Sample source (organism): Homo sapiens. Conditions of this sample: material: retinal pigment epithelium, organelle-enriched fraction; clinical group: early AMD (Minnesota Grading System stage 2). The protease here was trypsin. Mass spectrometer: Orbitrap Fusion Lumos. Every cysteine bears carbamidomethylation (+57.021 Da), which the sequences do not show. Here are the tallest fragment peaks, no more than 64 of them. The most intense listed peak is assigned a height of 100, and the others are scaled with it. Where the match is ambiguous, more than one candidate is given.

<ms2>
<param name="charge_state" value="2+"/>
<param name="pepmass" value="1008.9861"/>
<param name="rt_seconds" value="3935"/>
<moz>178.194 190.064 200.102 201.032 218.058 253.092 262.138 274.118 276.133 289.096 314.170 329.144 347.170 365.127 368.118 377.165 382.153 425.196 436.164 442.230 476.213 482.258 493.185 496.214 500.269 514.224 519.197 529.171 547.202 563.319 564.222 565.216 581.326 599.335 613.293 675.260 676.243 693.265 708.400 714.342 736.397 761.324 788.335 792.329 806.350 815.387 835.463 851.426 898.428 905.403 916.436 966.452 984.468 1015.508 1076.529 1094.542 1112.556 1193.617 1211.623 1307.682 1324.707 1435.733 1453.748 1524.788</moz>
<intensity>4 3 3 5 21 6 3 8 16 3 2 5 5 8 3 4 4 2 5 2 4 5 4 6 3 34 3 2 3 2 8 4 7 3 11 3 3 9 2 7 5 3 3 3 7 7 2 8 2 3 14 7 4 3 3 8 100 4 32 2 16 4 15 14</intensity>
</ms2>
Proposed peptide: GCFQAEIVPVTTTVHDDK [99%]
Elemental formula: C87H137N23O30S
Matched intensity: 82%
Protein match: 3-ketoacyl-CoA thiolase, peroxisomal (ACAA1, P09110)
Taxon: Homo sapiens
Residues the ladder does not order: G1-C2, D17-K18
Explained peaks: 262.138 (y2+) | 377.165 (y3+) | 514.224 (y4+) | 613.293 (y5+) | 714.342 (y6+) | 815.387 (y7+) | 916.436 (y8+) | 1015.508 (y9+) | 1112.556 (y10+) | 1211.623 (y11+) | 1324.707 (y12+) | 1453.748 (y13+) | 1524.788 (y14+) | 218.058 (b2+) | 365.127 (b3+) | 493.185 (b4+) | 564.222 (b5+) | 693.265 (b6+) | 806.350 (b7+) | 496.214 (y4-H2O+) | 898.428 (y8-H2O+) | 1094.542 (y10-H2O+) | 1193.617 (y11-H2O+) | 1307.682 (y12-NH3+) | 1435.733 (y13-H2O+) | 675.260 (b6-H2O+) | 676.243 (b6-NH3+) | 788.335 (b7-H2O+) | 190.064 (a2+) | 200.102 (internal QA) | 253.092 (internal HD) | 276.133 (internal FQ) | 314.170 (internal AEI) | 329.144 (internal QAE) | 347.170 (internal FQA) | 368.118 (internal HDD) | 436.164 (internal CFQ) | 442.230 (internal QAEI) | 476.213 (internal FQAE) | 500.269 (internal PVTTT) | 599.335 (internal PVTTTV)